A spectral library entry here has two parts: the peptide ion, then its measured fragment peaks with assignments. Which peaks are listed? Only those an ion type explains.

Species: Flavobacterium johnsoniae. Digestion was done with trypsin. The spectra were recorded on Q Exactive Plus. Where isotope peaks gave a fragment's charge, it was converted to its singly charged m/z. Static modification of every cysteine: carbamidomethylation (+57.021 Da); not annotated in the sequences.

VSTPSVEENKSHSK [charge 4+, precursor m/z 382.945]
1241.613;100 "y11"
940.447;68 "y8-H2O"
1144.557;49 "y10"
958.458;42 "y8"
129.102;29 "y1-H2O"
458.235;27 "y4"
159.113;27 "a2"
700.373;27 "y6"
234.145;23 "y2"
1057.524;23 "y9"
811.406;20 "y7-H2O"
161.092;18 "int. ST-CO"
270.144;17 "b3-H2O"
187.108;16 "b2"
1126.538;14 "y10-H2O"
1223.596;14 "y11-H2O"
185.092;13 "int. PS"
189.087;13 "int. ST"
147.113;13 "y1"
371.203;12 "y3"
167.082;10 "int. PS-H2O"
157.097;10 "int. PS-CO"
130.086;9 "y1-NH3"
266.149;9 "int. PSV-H2O"
225.099;9 "int. SH"
454.229;9 "b5-H2O"
829.418;9 "y7"
216.134;7 "y2-H2O"
586.329;6 "y5"
169.096;6 "b2-H2O"
110.072;5 "imm(H)"
171.112;5 "int. TP-CO"
199.108;5 "int. TP"
284.159;5 "int. PSV"
201.123;4 "int. VE-CO"
353.191;4 "y3-H2O"
229.118;4 "int. VE"
413.203;3 "int. PSVE"
Confidence: very high

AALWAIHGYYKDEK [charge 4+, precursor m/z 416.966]
1039.481;100 "y8"
136.076;78 "imm(Y)"
902.424;49 "y7"
129.102;47 "y1-H2O"
1223.606;47 "y10"
276.154;40 "y2"
115.087;38 "a2"
159.091;32 "imm(W)"
147.113;25 "y1"
1392.654;24 "y11-NH3"
258.146;23 "y2-H2O"
143.081;22 "b2"
1152.569;16 "y9"
705.341;15 "y11 2+"
130.086;14 "y1-NH3"
322.187;13 "int. AIH"
1021.471;12 "y8-H2O"
391.181;8 "y3"
187.086;7 "y3-H2O 2+"
371.206;7 "int. ALW"
682.335;6 "y5"
519.275;5 "y4"
845.407;5 "y6"
Confidence: very high

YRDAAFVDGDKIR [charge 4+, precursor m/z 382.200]
120.081;100 "imm(F)"
703.370;42 "y6"
175.119;32 "y1"
136.076;27 "imm(Y)"
588.349;24 "y5"
416.297;15 "y3"
506.235;12 "b4"
435.198;9 "b3"
577.276;7 "b5"
478.241;6 "a4"
200.140;3 "y3-NH3 2+"
475.265;3 "y8 2+"
288.200;3 "y2"
Confidence: very high